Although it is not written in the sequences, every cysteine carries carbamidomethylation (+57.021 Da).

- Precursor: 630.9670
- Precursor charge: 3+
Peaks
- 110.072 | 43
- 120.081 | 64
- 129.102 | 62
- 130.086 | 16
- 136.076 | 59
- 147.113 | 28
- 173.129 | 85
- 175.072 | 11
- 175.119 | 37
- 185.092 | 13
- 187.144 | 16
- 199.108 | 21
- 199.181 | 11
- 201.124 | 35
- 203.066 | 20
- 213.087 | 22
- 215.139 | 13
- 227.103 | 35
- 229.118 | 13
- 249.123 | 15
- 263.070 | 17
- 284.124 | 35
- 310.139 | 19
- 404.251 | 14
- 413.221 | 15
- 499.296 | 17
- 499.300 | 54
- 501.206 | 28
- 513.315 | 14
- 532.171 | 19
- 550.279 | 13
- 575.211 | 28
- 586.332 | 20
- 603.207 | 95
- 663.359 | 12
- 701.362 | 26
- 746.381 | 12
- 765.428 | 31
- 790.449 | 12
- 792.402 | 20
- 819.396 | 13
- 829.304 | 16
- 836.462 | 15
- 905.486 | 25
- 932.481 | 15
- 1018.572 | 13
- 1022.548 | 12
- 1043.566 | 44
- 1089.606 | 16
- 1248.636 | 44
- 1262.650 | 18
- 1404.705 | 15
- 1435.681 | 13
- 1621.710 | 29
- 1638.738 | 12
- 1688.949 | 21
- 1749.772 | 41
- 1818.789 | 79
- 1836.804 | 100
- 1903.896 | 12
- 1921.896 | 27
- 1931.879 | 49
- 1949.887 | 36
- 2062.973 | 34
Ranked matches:
1. DSVEPDPEWAPHVDLGK, fairly high, 90%
Mods: none | Elemental formula: C84H123N21O29 | Precursor mass error: -0.2 ppm | Share of listed intensity explained: 17% | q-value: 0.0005 | Observed mass: 1889.879 Da | Stretches of unproven order: D1-S2, V3-D6, P7-E8, P11-G16
Fragment assignments: 110.072: immonium H | 129.102: y1-H2O | 130.086: y1-NH3 | 147.113: y1 | 175.072: a2 | 203.066: b2 | 284.124: b3-H2O | 765.428: y7 | 836.462: y8 | 1022.548: y9 | 1248.636: y11

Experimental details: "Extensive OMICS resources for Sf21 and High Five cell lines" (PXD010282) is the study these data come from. Organisms in this study: Spodoptera frugiperda and Trichoplusia ni. Conditions of this sample: strain: Sf21; material: cells; extract: tryptic peptides, high pH reversed-phase prefractionated; method: MaxQuant Andromeda peak list, HCD FTMS. Proteins were subjected to digestion with trypsin. The software merged each recognised isotope cluster into one peak at charge 1.